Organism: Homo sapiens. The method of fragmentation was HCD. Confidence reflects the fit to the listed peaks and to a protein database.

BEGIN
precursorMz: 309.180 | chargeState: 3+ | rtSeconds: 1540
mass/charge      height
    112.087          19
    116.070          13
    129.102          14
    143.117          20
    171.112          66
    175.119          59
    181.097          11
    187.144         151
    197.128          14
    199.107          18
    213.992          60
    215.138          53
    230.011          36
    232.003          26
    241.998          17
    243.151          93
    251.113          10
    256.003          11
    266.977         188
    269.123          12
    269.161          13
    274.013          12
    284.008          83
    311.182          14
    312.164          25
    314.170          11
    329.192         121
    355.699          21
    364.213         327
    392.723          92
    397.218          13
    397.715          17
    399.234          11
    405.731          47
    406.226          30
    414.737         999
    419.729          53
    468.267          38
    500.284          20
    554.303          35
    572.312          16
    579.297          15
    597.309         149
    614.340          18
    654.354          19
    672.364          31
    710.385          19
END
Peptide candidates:
  PTLERPGR [highly likely]
Source protein: Nicotinamide/nicotinic acid mononucleotide adenylyltransferase 1 (NMNAT1, Q9HAN9) | Protein's organism: Homo sapiens | Measured neutral mass: 924.518 Da | Residues whose order the peaks leave open: P6-G7
Fragment matches: 112.087: immonium R-NH3; 171.112: a2; 175.119: y1; 181.097: b2-H2O; 187.144: internal-TL-CO; 197.128: internal-TL-H2O; 199.107: b2; 215.138: internal-TL; 243.151: y4²⁺; 311.182: y3-H2O; 312.164: y3-NH3; 329.192: y3; 355.699: y6-NH3²⁺; 364.213: y6²⁺; 399.234: internal-LER; 405.731: y7-H2O²⁺; 406.226: y7-NH3²⁺; 414.737: y7²⁺; 468.267: y4-NH3; 500.284: internal-TLER; 597.309: y5-NH3; 614.340: y5; 710.385: y6-NH3